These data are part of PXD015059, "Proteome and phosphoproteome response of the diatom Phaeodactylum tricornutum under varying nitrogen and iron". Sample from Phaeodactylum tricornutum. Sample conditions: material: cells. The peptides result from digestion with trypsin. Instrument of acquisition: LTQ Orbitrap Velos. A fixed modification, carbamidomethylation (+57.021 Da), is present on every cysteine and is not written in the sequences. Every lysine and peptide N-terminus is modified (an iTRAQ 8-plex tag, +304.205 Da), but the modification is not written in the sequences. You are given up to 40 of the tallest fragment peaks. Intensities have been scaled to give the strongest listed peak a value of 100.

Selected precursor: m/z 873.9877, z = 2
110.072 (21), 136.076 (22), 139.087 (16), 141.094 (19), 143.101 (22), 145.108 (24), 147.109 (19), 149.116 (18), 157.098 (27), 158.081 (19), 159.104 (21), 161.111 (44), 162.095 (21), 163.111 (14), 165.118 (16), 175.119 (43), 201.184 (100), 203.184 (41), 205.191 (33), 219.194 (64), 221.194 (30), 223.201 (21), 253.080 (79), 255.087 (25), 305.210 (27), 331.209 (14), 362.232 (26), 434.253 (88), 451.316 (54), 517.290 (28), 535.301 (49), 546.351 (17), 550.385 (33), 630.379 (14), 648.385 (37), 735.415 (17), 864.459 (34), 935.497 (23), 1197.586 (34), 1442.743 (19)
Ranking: {"ETISEAFDVK": "99%"}
Modified residues: only the fixed ones
Chemical formula: C64[13C]14H127N17[15N]2O25
Monoisotopic mass: 1745.9661 Da
Intensity explained: 34%
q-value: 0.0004
From protein: Dynein heavy chain, cytoplasmic (DHC1, B7GDZ2)
Organism: Phaeodactylum tricornutum
Observed mass: 1745.961 Da
Fragment ions: 451.316 y1+ | 550.385 y2+ | 434.253 b1+ | 535.301 b2+ | 648.385 b3+ | 735.415 b4+ | 864.459 b5+ | 935.497 b6+ | 1197.586 b8+ | 517.290 b2-H2O+ | 630.379 b3-H2O+ | 305.210 whole tag